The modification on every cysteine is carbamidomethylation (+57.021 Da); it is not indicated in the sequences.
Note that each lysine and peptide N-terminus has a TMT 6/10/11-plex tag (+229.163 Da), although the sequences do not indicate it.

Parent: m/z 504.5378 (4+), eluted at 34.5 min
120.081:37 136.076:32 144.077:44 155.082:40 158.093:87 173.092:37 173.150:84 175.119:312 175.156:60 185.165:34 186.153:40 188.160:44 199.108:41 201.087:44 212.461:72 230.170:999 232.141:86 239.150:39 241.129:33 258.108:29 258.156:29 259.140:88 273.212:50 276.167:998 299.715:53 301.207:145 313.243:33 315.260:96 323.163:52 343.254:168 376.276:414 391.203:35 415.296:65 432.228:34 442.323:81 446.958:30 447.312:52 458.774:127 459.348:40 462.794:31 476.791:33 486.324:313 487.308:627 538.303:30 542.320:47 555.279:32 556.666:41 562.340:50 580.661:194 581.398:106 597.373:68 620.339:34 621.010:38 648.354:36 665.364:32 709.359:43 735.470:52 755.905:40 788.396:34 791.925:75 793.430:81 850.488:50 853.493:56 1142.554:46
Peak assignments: 175.119 (y1 +R); 276.167 (y2 +T); 709.359 (y11 2+); 343.254 (b1 +I); 442.323 (b2 +V); 299.715 (b3 2+ +R); 476.791 (b7 2+); 542.320 (b11 3+); 580.661 (b12 3+ +D); 158.093 (y1-NH3); 258.156 (y2-H2O); 259.140 (y2-NH3); 581.398 (b3-NH3); 735.470 (b5-NH3); 315.260 (a1); 258.108 (int(GAE)); 230.170 (intact tag)
Best candidate: IVRPGAEGKEEDTR (prob. 99%)
Chemical formula: C80[13C]8H149N23[15N]2O28
Theoretical neutral mass: 2014.1213 Da
Precursor error: +0.4 ppm
Bonds covered: 7 of 13
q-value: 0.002
Protein match: Protein OS-9 (Os9, Q8K2C7)
Protein's organism: Mus musculus
Observed mass: 2014.122 Da

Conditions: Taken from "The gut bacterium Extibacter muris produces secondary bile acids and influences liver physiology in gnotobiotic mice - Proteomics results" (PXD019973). Sampled organism(s): Mus musculus. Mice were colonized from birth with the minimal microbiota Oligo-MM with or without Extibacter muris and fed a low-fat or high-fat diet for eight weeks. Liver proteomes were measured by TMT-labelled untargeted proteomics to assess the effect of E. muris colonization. Cleavage enzyme: trypsin. The mass spectrometer used for acquisition was Q Exactive HF.